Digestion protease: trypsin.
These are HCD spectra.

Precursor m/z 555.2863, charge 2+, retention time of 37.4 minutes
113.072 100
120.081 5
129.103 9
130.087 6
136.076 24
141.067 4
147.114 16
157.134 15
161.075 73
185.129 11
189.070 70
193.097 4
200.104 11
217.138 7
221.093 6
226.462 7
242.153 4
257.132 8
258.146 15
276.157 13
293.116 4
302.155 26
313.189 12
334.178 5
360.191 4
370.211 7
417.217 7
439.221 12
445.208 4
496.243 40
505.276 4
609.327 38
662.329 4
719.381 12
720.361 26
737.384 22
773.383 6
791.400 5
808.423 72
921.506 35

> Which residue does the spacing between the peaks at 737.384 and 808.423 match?
Observed 71.039, residue mass 71.037, matched to alanine (A).

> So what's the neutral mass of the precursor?
Result 1108.558 Da; calc: (m/z − 1.00728) × 2.

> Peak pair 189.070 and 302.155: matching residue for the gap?
gap=113.085; residue=leucine or isoleucine (L/I); residue mass=113.084

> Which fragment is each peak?
129.103 y(1)-H2O
130.087 y(1)-NH3
136.076 imm(Y)
147.114 y(1)
157.134 internal LA-CO
161.075 a(2)
185.129 internal LA
189.070 b(2)
193.097 internal GY-CO
200.104 internal AQ
221.093 internal GY
242.153 internal QL
258.146 y(2)-H2O
276.157 y(2)
293.116 internal YE
302.155 b(3)
313.189 internal LAQ
334.178 internal LGY
360.191 y(6)-H2O^2
370.211 internal AQLG
439.221 y(3)
496.243 y(4)
609.327 y(5)
719.381 y(6)-H2O
720.361 y(6)-NH3
737.384 y(6)
791.400 y(7)-NH3
808.423 y(7)
921.506 y(8)

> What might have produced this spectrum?
GMLAQLGYEK (prob. 99%)

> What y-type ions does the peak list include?
y1, y2, y3, y4, y5, y6, y7 and y8.

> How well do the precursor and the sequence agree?
Compared with the calculated m/z (555.2866), the error amounts to -0.6 ppm.

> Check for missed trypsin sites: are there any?
It has none.

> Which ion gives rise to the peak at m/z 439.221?
The peak at m/z 439.221 belongs to y(3), i.e. the last 3 residues (YEK), charge 1+.